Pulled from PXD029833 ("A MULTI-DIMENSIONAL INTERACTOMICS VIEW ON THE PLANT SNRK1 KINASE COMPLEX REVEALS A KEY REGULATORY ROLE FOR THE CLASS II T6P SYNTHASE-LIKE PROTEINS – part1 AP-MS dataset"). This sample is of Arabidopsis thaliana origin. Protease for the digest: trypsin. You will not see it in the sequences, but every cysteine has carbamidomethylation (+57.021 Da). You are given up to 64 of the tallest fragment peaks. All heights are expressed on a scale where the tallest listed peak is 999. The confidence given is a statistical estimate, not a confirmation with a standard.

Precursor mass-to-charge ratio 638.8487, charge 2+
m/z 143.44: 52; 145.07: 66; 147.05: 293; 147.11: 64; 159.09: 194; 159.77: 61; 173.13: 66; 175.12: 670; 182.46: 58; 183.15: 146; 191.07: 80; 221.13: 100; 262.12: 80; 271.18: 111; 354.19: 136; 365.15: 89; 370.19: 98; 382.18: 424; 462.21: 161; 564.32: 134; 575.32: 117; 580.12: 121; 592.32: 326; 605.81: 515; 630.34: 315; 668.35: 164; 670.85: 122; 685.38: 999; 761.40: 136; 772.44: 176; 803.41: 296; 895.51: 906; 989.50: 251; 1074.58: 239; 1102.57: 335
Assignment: [Gln->pyro-Glu]-QNRPIPNWIR
Assignment confidence: 0.99
Modified residues: cyclisation to pyroglutamate on the N-terminus | Molecular formula: C58H89N19O14 | Monoisotopic mass: 1275.6836 Da | Error: -0.6 ppm | Intensity explained: 71% | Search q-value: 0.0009 | Protein match: Large ribosomal subunit protein eL39y (RPL39B, Q8L8W6) | Position in protein: 19-28 | Species: Arabidopsis thaliana
Annotated peaks:
immonium W	159.09
y1	175.12
y2-NH3	271.18
a3	354.19
b3-NH3	365.15
b3	382.18
b4-NH3	462.21
a5	564.32
b5	592.32
parent-NH3 2+	630.34
y5-NH3	668.35
y5	685.38
b7	803.41
y7	895.51
b8	989.50
a9	1074.58
b9	1102.57